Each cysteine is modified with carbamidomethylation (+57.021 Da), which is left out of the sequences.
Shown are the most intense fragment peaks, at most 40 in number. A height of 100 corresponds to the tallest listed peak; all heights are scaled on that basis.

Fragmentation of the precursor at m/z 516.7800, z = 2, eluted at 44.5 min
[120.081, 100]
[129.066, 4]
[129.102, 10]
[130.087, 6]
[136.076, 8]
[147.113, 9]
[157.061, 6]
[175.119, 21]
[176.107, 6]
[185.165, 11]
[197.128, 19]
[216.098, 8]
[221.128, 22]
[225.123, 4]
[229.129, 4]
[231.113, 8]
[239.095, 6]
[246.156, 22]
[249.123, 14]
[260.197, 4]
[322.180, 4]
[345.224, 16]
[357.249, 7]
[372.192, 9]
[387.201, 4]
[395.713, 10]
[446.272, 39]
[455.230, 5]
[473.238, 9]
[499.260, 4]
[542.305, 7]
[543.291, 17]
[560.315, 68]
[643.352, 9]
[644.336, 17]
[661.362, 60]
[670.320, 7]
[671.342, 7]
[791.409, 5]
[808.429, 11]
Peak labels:
- y1, 175.12
- y2, 246.16
- y3, 345.22
- y4, 446.27
- y5, 560.32
- y6, 661.36
- y7, 808.43
- b2, 225.12
- b3, 372.19
- b4, 473.24
- y2-NH3, 229.13
- y5-H2O, 542.31
- y5-NH3, 543.29
- y6-H2O, 643.35
- y6-NH3, 644.34
- y6-H2O++, 322.18
- y7-NH3, 791.41
- y7-H2O++, 395.71
- b4-H2O, 455.23
- b6-H2O, 670.32
- a2, 197.13
- TN internal, 216.10
- FT-CO internal, 221.13
- FT-H2O internal, 231.11
- FT internal, 249.12
- imm(F), 120.08
Interpretation: [Gln->pyro-Glu]-QIFTNTVAR
Est. probability: 0.90
Also possible: n/a
Modifications: cyclisation to pyroglutamate on the N-terminus
Formula: C46H73N13O14
Mass error: +5.3 ppm
Bond coverage: 7 of 8
Protein: A-kinase anchor protein 11 (AKAP11, Q9UKA4)
Position in protein: 637-645
Protein's organism: Homo sapiens
Observed mass: 1031.545 Da
Residues the ladder does not order: Q1-I2

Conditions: Sample species: Homo sapiens. The digest was prepared with trypsin. Peptides were fragmented with HCD.